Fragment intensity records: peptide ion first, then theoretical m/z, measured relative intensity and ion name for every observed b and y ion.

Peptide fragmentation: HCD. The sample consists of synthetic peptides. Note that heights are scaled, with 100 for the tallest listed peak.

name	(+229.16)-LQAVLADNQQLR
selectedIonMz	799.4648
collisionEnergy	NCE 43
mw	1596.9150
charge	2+
175.119 76 [y1+]
288.203 13 [y2+]
343.254 98 [b1+]
416.262 9 [y3+]
471.313 89 [b2+]
542.350 79 [b3+]
544.320 9 [y4+]
641.418 67 [b4+]
658.363 100 [y5+]
754.502 30 [b5+]
773.390 6 [y6+]
825.540 11 [b6+]
844.427 9 [y7+]
940.567 17 [b7+]
957.511 13 [y8+]
1054.609 5 [b8+]
1056.580 7 [y9+]
1127.617 22 [y10+]
1182.668 2 [b9+]
1255.675 10 [y11+]

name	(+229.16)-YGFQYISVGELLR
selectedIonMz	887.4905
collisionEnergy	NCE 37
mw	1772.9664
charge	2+
175.119 100 [y1+]
288.203 10 [y2+]
393.234 57 [b1+]
401.287 47 [y3+]
450.255 39 [b2+]
530.330 5 [y4+]
587.351 23 [y5+]
597.323 38 [b3+]
686.420 19 [y6+]
725.382 84 [b4+]
773.452 39 [y7+]
886.536 26 [y8+]
888.445 75 [b5+]
1001.529 44 [b6+]
1049.599 35 [y9+]
1088.561 35 [b7+]
1177.658 26 [y10+]
1187.630 8 [b8+]
1244.651 14 [b9+]
1324.726 16 [y11+]
1373.694 31 [b10+]
1381.747 64 [y12+]
1599.862 16 [b12+]

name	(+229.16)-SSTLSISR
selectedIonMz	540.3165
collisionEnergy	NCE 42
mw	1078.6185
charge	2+
175.119 100 [y1+]
262.151 16 [y2+]
317.202 18 [b1+]
375.235 6 [y3+]
404.234 13 [b2+]
462.267 10 [y4+]
505.282 50 [b3+]
575.351 7 [y5+]
618.366 43 [b4+]
676.399 7 [y6+]
705.398 60 [b5+]
763.431 10 [y7+]
818.482 6 [b6+]

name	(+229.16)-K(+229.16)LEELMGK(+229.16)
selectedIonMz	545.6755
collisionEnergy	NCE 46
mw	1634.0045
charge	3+
294.218 40 [b1++]
350.760 18 [b2++]
376.276 39 [y1+]
415.281 84 [b3++]
433.297 96 [y2+]
479.802 100 [b4++]
564.338 65 [y3+]
587.428 29 [b1+]
601.865 5 [b6++]
630.375 4 [b7++]
677.422 27 [y4+]
700.512 6 [b2+]
806.464 17 [y5+]
829.555 22 [b3+]
935.507 15 [y6+]
958.597 35 [b4+]
1048.591 18 [y7+]
1071.681 10 [b5+]

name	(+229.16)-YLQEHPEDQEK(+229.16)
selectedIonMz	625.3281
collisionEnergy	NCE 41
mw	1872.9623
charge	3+
376.276 42 [y1+]
393.234 47 [b1+]
450.742 15 [b5++]
487.753 7 [y6++]
505.318 31 [y2+]
506.318 58 [b2+]
563.790 3 [b7++]
621.304 5 [b8++]
633.377 39 [y3+]
634.376 90 [b3+]
741.375 1 [y10++]
748.404 39 [y4+]
763.419 100 [b4+]
877.446 27 [y5+]
900.478 15 [b5+]
974.499 34 [y6+]
1111.558 1 [y7+]

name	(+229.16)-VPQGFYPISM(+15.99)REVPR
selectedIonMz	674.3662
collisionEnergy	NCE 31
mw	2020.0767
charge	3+
175.119 10 [y1+]
272.172 10 [y2+]
328.696 2 [y5++]
329.239 100 [b1+]
371.240 13 [y3+]
402.213 3 [y6++]
445.729 1 [y7++]
500.283 3 [y4+]
550.798 3 [y9++]
554.350 3 [b3+]
611.371 17 [b4+]
632.329 1 [y10++]
656.384 1 [y5+]
734.374 2 [y12++]
758.440 24 [b5+]
761.408 1 [b11++]
798.404 2 [y13++]
803.419 1 [y6+]
825.929 6 [b12++]
846.930 69 [y14++]
875.463 6 [b13++]
921.503 18 [b6+]
923.990 3 [b14++]
1100.588 1 [y9+]

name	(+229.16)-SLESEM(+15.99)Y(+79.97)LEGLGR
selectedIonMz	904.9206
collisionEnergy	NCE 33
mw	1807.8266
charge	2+
175.119 54 [y1+]
232.140 38 [y2+]
317.202 56 [b1+]
402.246 100 [y4+]
430.286 40 [b2+]
559.329 77 [b3+]
644.373 15 [y6+]
646.361 22 [b4+]
775.404 43 [b5+]
887.402 43 [y7+]
1250.512 16 [y10+]
1407.595 8 [b9+]

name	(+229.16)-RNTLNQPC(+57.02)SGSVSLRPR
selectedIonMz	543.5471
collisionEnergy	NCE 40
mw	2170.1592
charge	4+
175.119 65 [y1+]
193.639 7 [b1++]
250.661 4 [b2++]
271.182 3 [y4++]
272.172 43 [y2+]
301.185 14 [b3++]
314.698 4 [y5++]
357.727 8 [b4++]
364.232 6 [y6++]
386.271 6 [b1+]
405.880 11 [y11+++]
407.748 5 [y7++]
414.748 60 [b5++]
436.259 18 [y8++]
478.777 94 [b6++]
479.775 43 [y9++]
527.304 8 [b7++]
559.790 37 [y10++]
601.362 4 [b3+]
607.319 12 [b8++]
608.317 100 [y11++]
628.389 17 [y5+]
666.356 14 [b16+++]
672.346 27 [y12++]
679.346 22 [b10++]
714.446 7 [b4+]
722.862 18 [b11++]
729.368 12 [y13++]
785.910 4 [y14++]
828.489 32 [b5+]
871.511 6 [y8+]
956.547 12 [b6+]
958.543 14 [y9+]
1118.573 6 [y10+]
1215.626 5 [y11+]

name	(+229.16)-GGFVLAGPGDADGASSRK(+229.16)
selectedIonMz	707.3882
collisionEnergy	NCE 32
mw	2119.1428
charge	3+
287.192 2 [b1+]
310.208 1 [y3++]
344.213 3 [b2+]
353.724 1 [y4++]
376.276 5 [y1+]
417.753 100 [y6++]
475.267 2 [y7++]
491.282 10 [b3+]
510.785 52 [y8++]
568.299 2 [y9++]
590.350 19 [b4+]
645.336 10 [y11++]
673.847 17 [y12++]
703.434 19 [b5+]
709.365 13 [y13++]
765.907 11 [y14++]
774.471 20 [b6+]
815.442 6 [y15++]
831.493 14 [b7+]
834.500 6 [y6+]
872.944 3 [b17++]
888.976 2 [y16++]
917.486 2 [y17++]
949.526 2 [y7+]
1020.564 3 [y8+]
1100.594 17 [b10+]
1192.612 1 [y10+]
1286.658 20 [b12+]
1289.665 3 [y11+]
1346.686 4 [y12+]
1417.723 3 [y13+]

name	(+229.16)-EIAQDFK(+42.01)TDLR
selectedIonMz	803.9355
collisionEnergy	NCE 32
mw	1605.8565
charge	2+
175.119 15 [y1+]
288.203 100 [y2+]
359.213 32 [b1+]
403.230 2 [y3+]
472.297 15 [b2+]
504.278 1 [y4+]
543.334 10 [b3+]
552.300 1 [b7++]
671.393 7 [b4+]
674.383 2 [y5+]
786.419 27 [b5+]
821.452 21 [y6+]
933.488 6 [b6+]
936.479 3 [y7+]
1064.537 2 [y8+]
1103.593 4 [b7+]
1135.574 7 [y9+]
1204.641 1 [b8+]
1248.658 6 [y10+]
1319.668 13 [b9+]

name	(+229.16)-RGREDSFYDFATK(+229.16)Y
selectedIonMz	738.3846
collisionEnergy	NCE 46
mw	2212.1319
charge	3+
182.081 7 [y1+]
193.639 5 [b1++]
300.201 43 [b3++]
364.722 42 [b4++]
422.235 100 [b5++]
465.751 12 [b6++]
539.339 58 [y2+]
620.817 20 [b8++]
640.387 47 [y3+]
642.329 13 [y8++]
678.331 63 [b9++]
711.424 45 [y4+]
728.436 8 [b4+]
743.359 8 [y10++]
751.865 5 [b10++]
858.492 18 [y5+]
973.519 10 [y6+]